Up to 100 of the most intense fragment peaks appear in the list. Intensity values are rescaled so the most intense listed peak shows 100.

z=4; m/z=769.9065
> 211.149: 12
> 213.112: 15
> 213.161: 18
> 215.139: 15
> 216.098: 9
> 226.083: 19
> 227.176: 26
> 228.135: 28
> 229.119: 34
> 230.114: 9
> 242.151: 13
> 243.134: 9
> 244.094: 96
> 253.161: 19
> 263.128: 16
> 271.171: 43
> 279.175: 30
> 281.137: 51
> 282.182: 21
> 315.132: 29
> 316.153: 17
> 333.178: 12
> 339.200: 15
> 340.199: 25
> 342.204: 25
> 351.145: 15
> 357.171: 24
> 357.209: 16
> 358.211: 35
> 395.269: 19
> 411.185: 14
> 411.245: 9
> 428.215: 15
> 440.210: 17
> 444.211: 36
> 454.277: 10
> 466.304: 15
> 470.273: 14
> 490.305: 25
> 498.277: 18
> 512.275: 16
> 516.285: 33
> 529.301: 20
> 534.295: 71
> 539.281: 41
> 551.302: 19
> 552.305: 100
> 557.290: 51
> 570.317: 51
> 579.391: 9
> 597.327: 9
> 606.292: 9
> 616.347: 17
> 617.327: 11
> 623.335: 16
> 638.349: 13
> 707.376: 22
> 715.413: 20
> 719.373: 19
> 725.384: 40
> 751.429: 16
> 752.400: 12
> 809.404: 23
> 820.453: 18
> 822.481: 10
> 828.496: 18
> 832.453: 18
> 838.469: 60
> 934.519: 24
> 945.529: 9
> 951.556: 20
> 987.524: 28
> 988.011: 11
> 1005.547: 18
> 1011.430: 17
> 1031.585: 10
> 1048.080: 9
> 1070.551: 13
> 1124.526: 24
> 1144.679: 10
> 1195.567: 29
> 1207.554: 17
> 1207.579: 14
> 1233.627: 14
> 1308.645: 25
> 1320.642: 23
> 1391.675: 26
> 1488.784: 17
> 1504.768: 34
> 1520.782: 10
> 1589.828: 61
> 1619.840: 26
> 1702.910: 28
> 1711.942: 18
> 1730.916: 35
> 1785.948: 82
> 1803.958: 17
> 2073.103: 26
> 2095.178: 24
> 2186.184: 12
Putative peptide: TVDQLPALLALSDLHLTNDDLTLLNEASA - 0.60 or none of these - 0.40
Interpreted peaks:
* 838.469 = b8
* 557.290 = b5
* 539.281 = b5-H2O
* 725.384 = b7
* 444.211 = b4
* 934.519 = b9-NH3
* 707.376 = b7-H2O
* 529.301 = a5
* 951.556 = b9
* 820.453 = b8-H2O
* 316.153 = b3
* 230.114 = y3-H2O

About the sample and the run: Taxonomy: Streptomyces rimosus subsp. rimosus. Sample conditions: material: cells. Protein cleavage by trypsin. Mass spectrometer: Q Exactive HF. The software merged each recognised isotope cluster into one peak at charge 1.